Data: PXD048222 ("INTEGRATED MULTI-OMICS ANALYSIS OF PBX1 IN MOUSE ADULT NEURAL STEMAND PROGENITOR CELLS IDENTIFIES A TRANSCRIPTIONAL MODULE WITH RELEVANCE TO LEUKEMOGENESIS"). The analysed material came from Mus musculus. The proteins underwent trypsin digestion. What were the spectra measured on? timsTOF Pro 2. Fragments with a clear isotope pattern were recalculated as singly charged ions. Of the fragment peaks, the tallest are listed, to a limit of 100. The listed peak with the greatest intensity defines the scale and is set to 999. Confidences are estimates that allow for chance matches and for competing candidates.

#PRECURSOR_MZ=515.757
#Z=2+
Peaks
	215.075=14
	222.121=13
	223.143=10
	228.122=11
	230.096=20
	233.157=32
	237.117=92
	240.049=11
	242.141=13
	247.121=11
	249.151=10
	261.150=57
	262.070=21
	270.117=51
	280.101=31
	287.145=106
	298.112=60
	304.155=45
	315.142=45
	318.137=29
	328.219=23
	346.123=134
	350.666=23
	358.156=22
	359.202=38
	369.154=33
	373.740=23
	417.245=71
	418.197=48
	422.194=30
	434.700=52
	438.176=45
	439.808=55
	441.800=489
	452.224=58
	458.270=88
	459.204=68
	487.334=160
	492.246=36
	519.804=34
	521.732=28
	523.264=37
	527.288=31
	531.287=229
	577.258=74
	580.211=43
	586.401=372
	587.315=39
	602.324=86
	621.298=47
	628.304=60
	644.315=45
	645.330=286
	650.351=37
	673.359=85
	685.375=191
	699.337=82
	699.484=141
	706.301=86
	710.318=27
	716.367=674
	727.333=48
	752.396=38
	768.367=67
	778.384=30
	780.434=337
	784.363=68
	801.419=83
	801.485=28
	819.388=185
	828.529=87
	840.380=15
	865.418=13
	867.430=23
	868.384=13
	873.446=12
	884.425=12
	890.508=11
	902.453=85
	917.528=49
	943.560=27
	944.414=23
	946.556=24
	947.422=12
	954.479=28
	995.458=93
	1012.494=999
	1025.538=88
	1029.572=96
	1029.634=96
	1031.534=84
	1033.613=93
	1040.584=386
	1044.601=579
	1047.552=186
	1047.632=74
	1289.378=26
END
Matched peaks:
716.367	y6
645.330	y5
531.287	y4
902.453	y7
699.337	y6-NH3
417.245	y3
628.304	y5-NH3
315.142	b2
369.154	b3-NH3
710.318	b6-NH3
What it could be:
* QWANNLER - confident
Mods: none; Chemical formula: C44H67N15O14; Theoretical neutral mass: 1029.4992 Da; Cleavages seen: 5 of 7; Source protein: Zinc finger and SCAN domain-containing protein 21 (Zscan21, Q07231); Species: Mus musculus; Neutral mass: 1029.499 Da